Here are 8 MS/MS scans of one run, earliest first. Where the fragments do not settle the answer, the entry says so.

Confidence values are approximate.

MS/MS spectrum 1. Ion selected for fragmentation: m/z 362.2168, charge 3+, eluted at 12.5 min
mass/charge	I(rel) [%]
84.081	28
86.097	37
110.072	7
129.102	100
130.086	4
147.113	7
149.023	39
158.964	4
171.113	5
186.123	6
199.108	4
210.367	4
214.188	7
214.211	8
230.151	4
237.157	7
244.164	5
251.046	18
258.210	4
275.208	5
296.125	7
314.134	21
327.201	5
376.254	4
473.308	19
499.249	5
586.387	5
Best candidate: GKPTDLPTKK
Est. probability: 0.98
Mass error: -0.2 ppm
Share of listed intensity explained: 71%
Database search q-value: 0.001
Precursor neutral mass: 1083.629 Da
Peaks accounted for: 129.102 -> y1-H2O; 86.097 -> immonium L/I; 84.081 -> immonium K-NH3; 314.134 -> int(PTD); 473.308 -> y4; 296.125 -> int(PTD-H2O); 147.113 -> y1; 237.157 -> y4 2+; 186.123 -> b2; 586.387 -> y5; 327.201 -> int(KPT); 499.249 -> b5; 275.208 -> y2; 376.254 -> y3; 130.086 -> y1-NH3

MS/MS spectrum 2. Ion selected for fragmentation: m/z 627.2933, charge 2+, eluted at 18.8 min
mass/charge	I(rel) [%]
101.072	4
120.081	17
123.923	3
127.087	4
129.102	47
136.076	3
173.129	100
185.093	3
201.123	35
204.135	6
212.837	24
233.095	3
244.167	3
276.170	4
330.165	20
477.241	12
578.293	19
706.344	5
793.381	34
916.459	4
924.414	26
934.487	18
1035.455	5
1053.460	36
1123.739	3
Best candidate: LSEMEEEMKK
Est. probability: 0.55
Alternative assignments: none of these (0.45)
Precursor neutral mass: 1252.572 Da
Peaks accounted for: 173.129 -> a2; 129.102 -> y1-H2O; 1053.460 -> y8; 201.123 -> b2; 793.381 -> y6; 924.414 -> y7; 330.165 -> b3; 1035.455 -> y8-H2O

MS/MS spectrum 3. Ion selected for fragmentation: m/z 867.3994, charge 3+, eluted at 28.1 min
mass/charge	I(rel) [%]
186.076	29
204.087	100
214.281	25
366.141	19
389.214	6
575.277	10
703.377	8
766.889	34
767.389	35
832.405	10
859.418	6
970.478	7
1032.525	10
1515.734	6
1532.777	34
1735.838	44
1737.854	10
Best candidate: not identified
Precursor neutral mass: 2599.176 Da

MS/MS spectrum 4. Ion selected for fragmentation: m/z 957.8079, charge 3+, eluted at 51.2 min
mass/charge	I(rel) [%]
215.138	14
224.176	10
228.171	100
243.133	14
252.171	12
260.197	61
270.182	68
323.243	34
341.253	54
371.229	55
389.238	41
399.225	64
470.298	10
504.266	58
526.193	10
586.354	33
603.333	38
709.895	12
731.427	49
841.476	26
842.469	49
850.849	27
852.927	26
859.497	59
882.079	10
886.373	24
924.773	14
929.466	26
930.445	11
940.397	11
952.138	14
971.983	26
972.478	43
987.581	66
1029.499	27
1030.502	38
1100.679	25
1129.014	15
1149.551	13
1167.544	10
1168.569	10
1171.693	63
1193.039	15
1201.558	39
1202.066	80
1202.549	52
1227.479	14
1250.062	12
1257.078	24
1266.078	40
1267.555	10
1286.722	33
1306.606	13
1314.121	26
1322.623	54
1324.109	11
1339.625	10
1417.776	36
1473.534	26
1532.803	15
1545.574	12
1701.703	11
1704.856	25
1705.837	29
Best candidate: none found
Precursor neutral mass: 2870.402 Da

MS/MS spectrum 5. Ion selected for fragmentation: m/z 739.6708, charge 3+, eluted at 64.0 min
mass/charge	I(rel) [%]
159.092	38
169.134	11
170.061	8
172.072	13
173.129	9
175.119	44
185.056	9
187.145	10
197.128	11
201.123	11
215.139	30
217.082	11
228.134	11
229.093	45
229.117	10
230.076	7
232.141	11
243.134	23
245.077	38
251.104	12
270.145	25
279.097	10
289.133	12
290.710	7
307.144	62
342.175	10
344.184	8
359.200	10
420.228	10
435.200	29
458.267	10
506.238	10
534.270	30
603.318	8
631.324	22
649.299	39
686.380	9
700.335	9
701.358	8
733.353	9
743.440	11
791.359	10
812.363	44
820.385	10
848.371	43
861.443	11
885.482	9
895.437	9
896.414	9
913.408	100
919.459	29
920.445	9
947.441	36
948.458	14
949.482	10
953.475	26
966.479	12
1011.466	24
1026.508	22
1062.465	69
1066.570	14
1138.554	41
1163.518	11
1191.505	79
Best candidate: no peptide assigned
Precursor neutral mass: 2215.991 Da

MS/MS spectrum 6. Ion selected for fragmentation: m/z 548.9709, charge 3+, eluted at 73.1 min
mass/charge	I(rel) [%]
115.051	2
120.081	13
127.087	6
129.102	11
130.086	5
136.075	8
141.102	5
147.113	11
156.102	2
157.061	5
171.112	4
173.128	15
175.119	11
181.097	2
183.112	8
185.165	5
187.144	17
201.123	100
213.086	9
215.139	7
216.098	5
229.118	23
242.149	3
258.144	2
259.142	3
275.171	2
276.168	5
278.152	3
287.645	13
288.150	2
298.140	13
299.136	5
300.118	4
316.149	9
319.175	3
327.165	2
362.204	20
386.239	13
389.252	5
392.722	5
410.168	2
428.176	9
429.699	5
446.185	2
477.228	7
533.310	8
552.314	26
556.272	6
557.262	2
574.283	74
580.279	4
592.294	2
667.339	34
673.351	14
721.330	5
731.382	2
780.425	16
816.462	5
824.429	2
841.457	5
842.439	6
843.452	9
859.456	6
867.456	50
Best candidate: none found
Precursor neutral mass: 1643.891 Da

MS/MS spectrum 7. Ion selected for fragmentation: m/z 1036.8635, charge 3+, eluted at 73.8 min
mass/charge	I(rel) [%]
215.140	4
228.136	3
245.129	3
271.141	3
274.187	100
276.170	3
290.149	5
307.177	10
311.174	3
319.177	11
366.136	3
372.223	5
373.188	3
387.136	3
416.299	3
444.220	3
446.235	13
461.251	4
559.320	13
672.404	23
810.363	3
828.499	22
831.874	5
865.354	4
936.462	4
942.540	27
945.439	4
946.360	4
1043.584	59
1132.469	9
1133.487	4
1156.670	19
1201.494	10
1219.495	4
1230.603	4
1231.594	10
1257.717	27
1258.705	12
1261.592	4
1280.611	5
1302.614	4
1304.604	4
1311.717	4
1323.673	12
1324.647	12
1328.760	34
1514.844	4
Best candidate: no confident match
Precursor neutral mass: 3107.569 Da

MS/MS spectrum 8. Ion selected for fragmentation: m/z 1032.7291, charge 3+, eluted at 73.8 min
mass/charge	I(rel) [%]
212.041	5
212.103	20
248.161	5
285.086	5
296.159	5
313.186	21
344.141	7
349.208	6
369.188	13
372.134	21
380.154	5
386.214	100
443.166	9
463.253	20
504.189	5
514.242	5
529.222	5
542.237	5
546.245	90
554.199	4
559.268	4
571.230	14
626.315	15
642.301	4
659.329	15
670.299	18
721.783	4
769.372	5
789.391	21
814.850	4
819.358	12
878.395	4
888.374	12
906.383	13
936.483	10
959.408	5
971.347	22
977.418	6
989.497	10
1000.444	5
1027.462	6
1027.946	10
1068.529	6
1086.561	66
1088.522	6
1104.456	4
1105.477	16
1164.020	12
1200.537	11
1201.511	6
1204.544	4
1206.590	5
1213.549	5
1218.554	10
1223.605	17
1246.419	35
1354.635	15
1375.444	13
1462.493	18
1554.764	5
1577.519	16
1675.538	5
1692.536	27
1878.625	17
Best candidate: not identified
Precursor neutral mass: 3095.165 Da

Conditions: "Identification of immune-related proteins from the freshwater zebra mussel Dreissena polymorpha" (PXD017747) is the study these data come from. Source species: Dreissena polymorpha. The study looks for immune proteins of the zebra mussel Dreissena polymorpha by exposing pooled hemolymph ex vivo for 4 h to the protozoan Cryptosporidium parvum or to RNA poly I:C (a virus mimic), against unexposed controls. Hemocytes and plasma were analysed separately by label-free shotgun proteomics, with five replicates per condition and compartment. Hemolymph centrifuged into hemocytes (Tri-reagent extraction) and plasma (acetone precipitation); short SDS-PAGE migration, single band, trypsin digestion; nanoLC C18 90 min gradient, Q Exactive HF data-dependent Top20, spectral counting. Enzymatic digestion was performed using trypsin. These spectra were measured on Q Exactive HF.